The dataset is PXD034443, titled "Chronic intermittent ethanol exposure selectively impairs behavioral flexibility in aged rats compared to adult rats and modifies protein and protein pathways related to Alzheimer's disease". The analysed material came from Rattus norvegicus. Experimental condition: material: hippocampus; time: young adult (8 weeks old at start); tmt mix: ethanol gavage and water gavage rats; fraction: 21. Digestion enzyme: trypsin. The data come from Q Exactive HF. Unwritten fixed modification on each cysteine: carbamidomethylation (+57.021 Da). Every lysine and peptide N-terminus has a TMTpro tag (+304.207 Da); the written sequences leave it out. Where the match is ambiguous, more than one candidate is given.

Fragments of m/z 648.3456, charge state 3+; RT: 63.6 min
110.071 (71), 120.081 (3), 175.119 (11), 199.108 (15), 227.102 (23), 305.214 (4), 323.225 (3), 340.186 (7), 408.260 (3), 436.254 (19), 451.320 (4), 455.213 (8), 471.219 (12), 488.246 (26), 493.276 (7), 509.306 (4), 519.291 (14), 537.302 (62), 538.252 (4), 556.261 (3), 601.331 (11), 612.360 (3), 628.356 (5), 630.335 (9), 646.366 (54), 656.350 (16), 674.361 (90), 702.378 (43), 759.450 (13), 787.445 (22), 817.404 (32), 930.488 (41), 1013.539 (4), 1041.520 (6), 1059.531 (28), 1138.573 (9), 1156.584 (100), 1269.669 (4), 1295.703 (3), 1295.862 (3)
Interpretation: MTHLPELDTLPSER 0.99
PTMs: only the fixed ones; Chemical formula: C78[13C]7H140N20[15N]2O27S; Precursor mass error: -0.2 ppm; Bond coverage: 11 of 13; Species: Rattus norvegicus; Order taken from the database: P11-E13
Annotated peaks: y1 (175.119); y4 (488.246); y5 (601.331); y6 (702.378); y7 (817.404); y8 (930.488); y9 (1059.531); y10 (1156.584); y11 (1269.669); b1 (436.254); b2 (537.302); b3 (674.361); b4 (787.445); b6 (1013.539); y4-NH3 (471.219); y9-H2O (1041.520); y10-H2O (1138.573); b2-H2O (519.291); b3-H2O (656.350); a1 (408.260); a2 (509.306); a3 (646.366); a4 (759.450); internal-PE-CO (199.108); internal-PE (227.102); internal-LPE (340.186); internal-PELD (455.213); internal-PELDT (556.261); Imm-H (110.071); whole tag (305.214)